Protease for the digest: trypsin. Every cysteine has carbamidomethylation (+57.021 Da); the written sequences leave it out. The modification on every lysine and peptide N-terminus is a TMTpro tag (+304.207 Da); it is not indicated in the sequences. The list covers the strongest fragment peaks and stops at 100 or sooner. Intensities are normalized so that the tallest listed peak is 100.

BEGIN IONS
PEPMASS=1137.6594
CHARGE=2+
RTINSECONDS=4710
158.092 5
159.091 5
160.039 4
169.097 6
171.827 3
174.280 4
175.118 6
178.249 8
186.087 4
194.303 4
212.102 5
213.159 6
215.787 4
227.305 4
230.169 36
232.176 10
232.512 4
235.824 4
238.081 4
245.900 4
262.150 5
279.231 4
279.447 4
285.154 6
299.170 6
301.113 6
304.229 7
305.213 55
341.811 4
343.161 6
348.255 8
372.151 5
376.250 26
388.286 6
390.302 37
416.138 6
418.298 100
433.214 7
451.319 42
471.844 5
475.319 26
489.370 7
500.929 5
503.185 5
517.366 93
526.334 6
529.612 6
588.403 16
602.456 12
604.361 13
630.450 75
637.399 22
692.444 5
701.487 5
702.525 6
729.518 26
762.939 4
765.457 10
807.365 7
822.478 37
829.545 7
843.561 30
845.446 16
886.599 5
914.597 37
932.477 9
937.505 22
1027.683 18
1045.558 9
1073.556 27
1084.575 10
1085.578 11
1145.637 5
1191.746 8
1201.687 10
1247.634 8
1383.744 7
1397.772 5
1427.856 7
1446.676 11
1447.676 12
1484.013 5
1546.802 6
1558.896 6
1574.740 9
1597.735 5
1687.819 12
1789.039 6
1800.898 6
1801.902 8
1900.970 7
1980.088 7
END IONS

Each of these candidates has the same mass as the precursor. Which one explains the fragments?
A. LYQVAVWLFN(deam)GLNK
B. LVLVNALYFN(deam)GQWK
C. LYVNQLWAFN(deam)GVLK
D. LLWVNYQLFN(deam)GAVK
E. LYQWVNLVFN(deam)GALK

LVLVNALYFN(deam)GQWK, option B. The counts of b and y ions that match are 2 for A, 14 for B, 2 for C, 2 for D and 2 for E.

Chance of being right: 99%
Explained peaks:
- 418.298: b1+
- 517.366: b2+
- 630.450: b3+
- 305.213: intact tag
- 451.319: y1+
- 914.597: b6+
- 822.478: y4+
- 390.302: a1+
- 843.561: b5+
- 729.518: b4+
- 637.399: y2+
- 937.505: y5+
- 1027.683: b7+
- 602.456: a3+
- 1085.578: y6+ iso1
- 765.457: y3+
- 1084.575: y6+
- 1247.634: y7+
- 489.370: a2+
- 213.159: int. VL
- 299.170: int. NAL
- 301.113: int. N(deam)GQ
- 285.154: int. VNA
- 158.092: int. NA-CO
- 886.599: a6+
- 159.091: W immonium
- 186.087: int. NA